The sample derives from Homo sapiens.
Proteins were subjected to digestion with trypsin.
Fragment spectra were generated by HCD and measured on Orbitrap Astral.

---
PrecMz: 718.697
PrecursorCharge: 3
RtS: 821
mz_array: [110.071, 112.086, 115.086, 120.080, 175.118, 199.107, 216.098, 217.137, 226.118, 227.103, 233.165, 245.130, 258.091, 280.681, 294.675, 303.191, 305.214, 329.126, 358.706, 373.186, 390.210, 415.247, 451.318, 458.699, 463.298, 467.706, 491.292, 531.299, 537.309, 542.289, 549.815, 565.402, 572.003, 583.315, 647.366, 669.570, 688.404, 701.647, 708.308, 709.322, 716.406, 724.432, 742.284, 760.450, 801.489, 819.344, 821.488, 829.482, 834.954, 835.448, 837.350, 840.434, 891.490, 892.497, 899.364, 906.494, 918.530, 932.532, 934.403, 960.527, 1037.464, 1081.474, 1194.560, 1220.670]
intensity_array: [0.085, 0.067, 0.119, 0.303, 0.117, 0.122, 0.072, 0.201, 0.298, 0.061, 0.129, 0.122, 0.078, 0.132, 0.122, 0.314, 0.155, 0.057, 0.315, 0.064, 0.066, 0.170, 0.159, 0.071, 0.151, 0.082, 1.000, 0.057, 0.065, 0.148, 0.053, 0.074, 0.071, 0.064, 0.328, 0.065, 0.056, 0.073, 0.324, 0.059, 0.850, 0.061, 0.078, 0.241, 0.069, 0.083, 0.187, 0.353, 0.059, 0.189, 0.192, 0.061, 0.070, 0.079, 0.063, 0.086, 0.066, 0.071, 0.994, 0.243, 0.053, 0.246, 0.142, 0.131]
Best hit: [TMTpro]-WPQIMIFPEGTC[Carbamidomethyl]TNR
Confidence: 99%
PTMs: a TMTpro tag on the N-terminus and carbamidomethylation on C12; Formula: C90[13C]7H149N23[15N]2O26S2; Theoretical neutral mass: 2153.0723 Da; Intensity explained: 62%; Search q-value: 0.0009; Order not shown by the fragments: P2-Q3, G10-C12, T13-N14
Peak annotations:
mz,ion
112.086,imm. R-NH3
120.080,imm. F
175.118,y1
199.107,PE-CO internal
216.098,TN internal
217.137,IM-CO internal
226.118,PQ internal
227.103,PE internal
245.130,IM internal
305.214,whole tag
373.186,y3-NH3
390.210,y3
458.699,y8-H2O++
463.298,a1
467.706,y8++
491.292,b1
688.404,a3
708.308,y6
716.406,b3
801.489,a4
819.344,y7-H2O
829.482,b4
837.350,y7
932.532,a5
934.403,y8
960.527,b5
1081.474,y9
1194.560,y10
1220.670,b7
Probable co-eluting peptide: [TMTpro]-ENVIMSQILPC[Carbamidomethyl]IK[TMTpro], charge 3, m/z 718.42; its peaks: y1 451.318, b3 647.366, y3 724.432, b4 760.450, y4 821.488, b5 891.490